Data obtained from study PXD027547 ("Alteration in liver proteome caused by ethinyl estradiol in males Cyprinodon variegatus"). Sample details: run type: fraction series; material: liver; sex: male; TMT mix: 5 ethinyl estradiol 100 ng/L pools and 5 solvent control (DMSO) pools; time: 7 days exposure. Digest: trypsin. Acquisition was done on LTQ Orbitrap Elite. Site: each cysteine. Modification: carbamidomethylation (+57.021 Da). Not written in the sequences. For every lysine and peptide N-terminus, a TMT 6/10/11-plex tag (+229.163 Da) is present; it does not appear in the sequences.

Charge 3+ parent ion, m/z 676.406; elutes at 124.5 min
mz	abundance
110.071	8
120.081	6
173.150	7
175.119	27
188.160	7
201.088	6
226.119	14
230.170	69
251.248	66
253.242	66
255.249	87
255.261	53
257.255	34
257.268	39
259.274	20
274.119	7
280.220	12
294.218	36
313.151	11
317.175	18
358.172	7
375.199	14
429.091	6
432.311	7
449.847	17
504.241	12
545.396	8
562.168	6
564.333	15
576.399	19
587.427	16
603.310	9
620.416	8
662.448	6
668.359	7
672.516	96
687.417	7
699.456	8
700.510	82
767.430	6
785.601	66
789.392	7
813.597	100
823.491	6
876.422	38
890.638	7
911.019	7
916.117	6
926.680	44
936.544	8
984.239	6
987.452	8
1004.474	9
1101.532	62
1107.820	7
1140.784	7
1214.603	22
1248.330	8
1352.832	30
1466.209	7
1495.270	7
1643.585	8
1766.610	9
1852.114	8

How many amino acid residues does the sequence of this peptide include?
It contains 13 residues.

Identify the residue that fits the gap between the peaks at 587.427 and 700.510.
That is a gap of 113.083, so it matches leucine or isoleucine (L/I) (residue mass 113.084).

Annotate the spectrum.
175.119 is y1, 375.199 is y3, 504.241 is y4, 603.310 is y5, 789.392 is y6, 876.422 is y7, 1004.474 is y8, 1101.532 is y9, 587.427 is b1, 294.218 is b1^2, 700.510 is b2, 813.597 is b3, 926.680 is b4, 576.399 is b6^2, 358.172 is y3-NH3, 987.452 is y8-NH3, 672.516 is a2, 785.601 is a3, 201.088 is EA internal, 226.119 is PQ internal, 274.119 is SW internal, 313.151 is PQS internal, 230.170 is tag ion

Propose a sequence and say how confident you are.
{"KIILPQSWVEAER": 0.99}

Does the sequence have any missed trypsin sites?
The count is 1, after K1.

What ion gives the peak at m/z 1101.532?
That's y9 at m/z 1101.532, in other words the last 9 residues (PQSWVEAER), charge 1+.

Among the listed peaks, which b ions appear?
b1, b2, b3, b4 and b6.

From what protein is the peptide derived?
Mitochondrial inner membrane m-AAA protease component paraplegin (A0A3Q2D406), residues 769 to 781 (shared; other genes: 1).